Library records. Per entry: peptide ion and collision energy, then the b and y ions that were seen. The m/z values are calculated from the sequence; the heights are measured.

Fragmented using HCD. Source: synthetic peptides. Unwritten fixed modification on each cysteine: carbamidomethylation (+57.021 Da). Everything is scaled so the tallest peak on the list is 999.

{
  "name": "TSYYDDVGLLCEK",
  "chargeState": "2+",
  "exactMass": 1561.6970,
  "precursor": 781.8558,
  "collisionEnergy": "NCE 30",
  "msms": [[1374.6246, 229, "y11"], [1211.5613, 788, "y10"], [1048.4979, 944, "y9"], [933.4710, 494, "y8"], [818.4440, 595, "y7"], [719.3756, 999, "y6"], [549.2701, 472, "y4"], [436.1860, 521, "y3"], [352.1503, 265, "b3"], [276.1554, 186, "y2"], [189.0870, 326, "b2"], [147.1128, 569, "y1"]]
}

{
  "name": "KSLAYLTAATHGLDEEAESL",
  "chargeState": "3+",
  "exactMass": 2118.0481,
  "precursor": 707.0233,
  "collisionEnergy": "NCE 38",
  "msms": [[1020.5724, 55, "b10"], [919.5247, 35, "b9"], [886.4467, 34, "b17^2+"], [850.9282, 156, "b16^2+"], [848.4876, 58, "b8"], [786.4069, 208, "b15^2+"], [721.8856, 215, "b14^2+"], [676.4028, 115, "b6"], [664.3721, 47, "b13^2+"], [607.8300, 187, "b12^2+"], [579.3193, 80, "b11^2+"], [563.3188, 141, "b5"], [400.2554, 136, "b4"], [329.2183, 77, "b3"], [219.1339, 999, "y2"], [216.1343, 79, "b2"], [132.1019, 788, "y1"], [110.0706, 542, "imm. H"]]
}

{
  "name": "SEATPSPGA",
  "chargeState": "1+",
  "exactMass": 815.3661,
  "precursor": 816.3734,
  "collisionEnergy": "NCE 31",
  "msms": [[529.2617, 64, "y6"], [428.2140, 448, "y5"], [389.1667, 174, "b4"], [331.1612, 82, "y4"], [288.1190, 113, "b3"], [244.1292, 999, "y3"], [217.0819, 124, "b2"]]
}

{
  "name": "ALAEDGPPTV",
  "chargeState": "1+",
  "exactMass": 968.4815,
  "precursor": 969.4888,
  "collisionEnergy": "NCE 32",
  "msms": [[785.3676, 13, "y8"], [751.3621, 5, "b8"], [714.3304, 12, "y7"], [654.3093, 20, "b7"], [585.2878, 16, "y6"], [557.2566, 22, "b6"], [500.2351, 7, "b5"], [470.2609, 98, "y5"], [413.2395, 999, "y4"], [385.2082, 8, "b4"], [316.1867, 155, "y3"], [256.1656, 32, "b3"], [219.1339, 26, "y2"], [185.1284, 52, "b2"]]
}